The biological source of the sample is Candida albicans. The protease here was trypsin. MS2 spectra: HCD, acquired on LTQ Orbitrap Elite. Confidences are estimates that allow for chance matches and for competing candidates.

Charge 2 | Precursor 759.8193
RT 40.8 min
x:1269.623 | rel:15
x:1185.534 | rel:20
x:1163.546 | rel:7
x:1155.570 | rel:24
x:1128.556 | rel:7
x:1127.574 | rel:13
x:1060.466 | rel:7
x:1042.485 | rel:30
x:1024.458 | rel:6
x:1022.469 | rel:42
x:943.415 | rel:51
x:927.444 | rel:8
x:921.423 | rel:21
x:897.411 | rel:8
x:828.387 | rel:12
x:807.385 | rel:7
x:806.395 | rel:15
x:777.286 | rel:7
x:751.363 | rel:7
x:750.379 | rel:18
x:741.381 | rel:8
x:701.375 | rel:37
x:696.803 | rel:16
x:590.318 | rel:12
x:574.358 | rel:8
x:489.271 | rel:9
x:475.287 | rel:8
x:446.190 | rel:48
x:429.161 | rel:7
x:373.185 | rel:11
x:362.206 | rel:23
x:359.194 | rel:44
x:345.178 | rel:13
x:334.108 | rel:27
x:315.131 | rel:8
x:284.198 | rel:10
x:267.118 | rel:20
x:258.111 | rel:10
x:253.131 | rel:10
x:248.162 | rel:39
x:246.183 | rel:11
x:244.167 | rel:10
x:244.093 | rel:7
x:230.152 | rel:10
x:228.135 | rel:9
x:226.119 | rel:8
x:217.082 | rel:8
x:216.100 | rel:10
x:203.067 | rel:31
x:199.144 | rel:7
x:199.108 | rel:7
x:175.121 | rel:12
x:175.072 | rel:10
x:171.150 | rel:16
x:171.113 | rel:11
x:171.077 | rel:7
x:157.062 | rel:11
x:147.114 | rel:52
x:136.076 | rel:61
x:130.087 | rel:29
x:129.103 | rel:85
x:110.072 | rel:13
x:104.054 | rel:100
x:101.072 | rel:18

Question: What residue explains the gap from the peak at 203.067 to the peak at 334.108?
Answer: Measured gap 131.041 versus residue mass 131.040: a match to methionine (M).

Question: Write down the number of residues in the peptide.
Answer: Peptide length = 13 residues.

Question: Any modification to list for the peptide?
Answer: No modifications to list.

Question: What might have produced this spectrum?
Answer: SDMYTDSETNEVK (prob. 99%)

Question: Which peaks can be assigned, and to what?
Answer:
y1 +K	147.114
y2 +V	246.183
y4 +NE	489.271
y5 +T	590.318
y7 +SE	806.395
y8 +D	921.423
y9 +T	1022.469
y10 +Y	1185.534
b2 +SD	203.067
b3 +M	334.108
y1-H2O	129.103
y1-NH3	130.087
a2	175.072
Imm-M	104.054
Imm-Y	136.076

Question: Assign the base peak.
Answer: Assignment for m/z 104.054: Imm-M, i.e. the immonium ion of methionine.

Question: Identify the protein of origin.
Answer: Mitochondrial peculiar membrane protein 1 (CAALFM_CR03120WA, A0A1D8PSE0), residues 267 to 279.

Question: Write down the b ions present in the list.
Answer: b2 and b3.